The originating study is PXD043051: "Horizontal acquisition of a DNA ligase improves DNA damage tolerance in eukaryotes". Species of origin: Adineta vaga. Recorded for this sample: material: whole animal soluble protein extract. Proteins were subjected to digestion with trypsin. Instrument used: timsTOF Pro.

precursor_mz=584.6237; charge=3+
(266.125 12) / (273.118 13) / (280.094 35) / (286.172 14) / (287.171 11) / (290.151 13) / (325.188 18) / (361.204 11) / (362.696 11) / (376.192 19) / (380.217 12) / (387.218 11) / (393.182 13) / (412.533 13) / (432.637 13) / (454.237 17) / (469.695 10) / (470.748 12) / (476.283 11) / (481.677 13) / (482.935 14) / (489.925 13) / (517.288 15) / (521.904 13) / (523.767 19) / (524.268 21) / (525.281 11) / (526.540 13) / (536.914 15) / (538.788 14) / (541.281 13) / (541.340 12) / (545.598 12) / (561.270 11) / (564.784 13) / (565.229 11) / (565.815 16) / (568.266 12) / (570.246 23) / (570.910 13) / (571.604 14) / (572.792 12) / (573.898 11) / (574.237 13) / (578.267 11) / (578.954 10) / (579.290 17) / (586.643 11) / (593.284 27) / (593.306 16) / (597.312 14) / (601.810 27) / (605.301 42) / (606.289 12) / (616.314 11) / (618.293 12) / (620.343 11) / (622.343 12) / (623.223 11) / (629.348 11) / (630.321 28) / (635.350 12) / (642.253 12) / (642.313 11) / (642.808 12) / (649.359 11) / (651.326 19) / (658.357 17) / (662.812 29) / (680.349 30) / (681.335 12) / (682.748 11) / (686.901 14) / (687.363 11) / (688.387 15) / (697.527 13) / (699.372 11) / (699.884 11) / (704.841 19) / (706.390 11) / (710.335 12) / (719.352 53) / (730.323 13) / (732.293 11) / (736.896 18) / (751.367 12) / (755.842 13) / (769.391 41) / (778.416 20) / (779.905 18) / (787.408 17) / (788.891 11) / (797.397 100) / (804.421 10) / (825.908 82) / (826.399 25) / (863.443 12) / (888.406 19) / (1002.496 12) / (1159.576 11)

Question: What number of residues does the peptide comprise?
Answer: The peptide is 16 residues long.

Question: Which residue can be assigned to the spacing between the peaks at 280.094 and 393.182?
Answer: That is a gap of 113.088, so it matches leucine or isoleucine (L/I) (residue mass 113.084).

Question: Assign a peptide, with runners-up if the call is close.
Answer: TGGVLDAHLVMHQLTC(+57.02)
How sure: 99%
Alternative assignments: none in contention

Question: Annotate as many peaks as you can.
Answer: y2 +TC(+57.02) at 280.094, y3 +L at 393.182, y7 at 888.406, y10^2 +AHL at 605.301, y11^2 +D at 662.812, y12^2 +L at 719.352, y14^2 +GV at 797.397, y15^2 +G at 825.908, b8 at 751.367, b8^2 at 376.192, b12^2 at 616.314, b13^2 +Q at 680.349, b14^2 +L at 736.896, b15^2 +T at 787.408, y9-17^2 at 561.270, y12-18^2 at 710.335, y14-17^2 at 788.891, b11-18^2 at 538.788, b15-18^2 at 778.416, precursor-17^3 at 578.954, precursor-17^3 M+1 at 579.290

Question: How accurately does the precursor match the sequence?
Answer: The deviation from the calculated m/z of 584.6238 is -0.1 ppm.

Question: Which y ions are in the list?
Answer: y2, y3, y7, y10, y11, y12, y14 and y15.

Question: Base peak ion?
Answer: The peak at m/z 797.397 is assigned to y14^2, which represents the last 14 residues (GVLDAHLVMHQLTC), charge 2+.